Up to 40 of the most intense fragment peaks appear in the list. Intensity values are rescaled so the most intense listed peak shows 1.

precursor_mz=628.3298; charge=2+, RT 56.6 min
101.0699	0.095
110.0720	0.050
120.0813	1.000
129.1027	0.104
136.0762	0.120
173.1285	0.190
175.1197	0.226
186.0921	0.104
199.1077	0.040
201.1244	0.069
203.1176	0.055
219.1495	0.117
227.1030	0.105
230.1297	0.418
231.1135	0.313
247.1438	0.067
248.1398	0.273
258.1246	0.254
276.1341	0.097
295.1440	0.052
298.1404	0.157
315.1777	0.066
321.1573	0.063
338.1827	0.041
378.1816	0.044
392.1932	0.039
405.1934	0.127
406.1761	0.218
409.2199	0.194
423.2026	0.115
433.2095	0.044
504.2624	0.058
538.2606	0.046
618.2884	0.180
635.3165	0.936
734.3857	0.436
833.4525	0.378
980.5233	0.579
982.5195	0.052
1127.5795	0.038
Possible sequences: {"QFFVVPEAYR": 0.99}
Calculated monoisotopic mass: 1254.6397 Da
Interpreted peaks:
  175.1197 y1+
  338.1827 y2+
  409.2199 y3+
  538.2606 y4+
  635.3165 y5+
  734.3857 y6+
  833.4525 y7+
  980.5233 y8+
  1127.5795 y9+
  276.1341 b2+
  423.2026 b3+
  321.1573 y2-NH3+
  392.1932 y3-NH3+
  618.2884 y5-NH3+
  258.1246 b2-H2O+
  405.1934 b3-H2O+
  406.1761 b3-NH3+
  504.2624 b4-H2O+
  101.0699 a1+
  248.1398 a2+
  199.1077 internal-PE-CO
  219.1495 internal-FV-CO
  227.1030 internal-PE
  247.1438 internal-FV
  295.1440 internal-FF
  298.1404 internal-PEA
  120.0813 imm(F)
  136.0762 imm(Y)

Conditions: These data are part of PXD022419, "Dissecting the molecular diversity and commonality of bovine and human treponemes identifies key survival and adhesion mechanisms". Sample conditions: material: cell pellet. The enzyme used for digestion was trypsin. The instrument used was Q Exactive.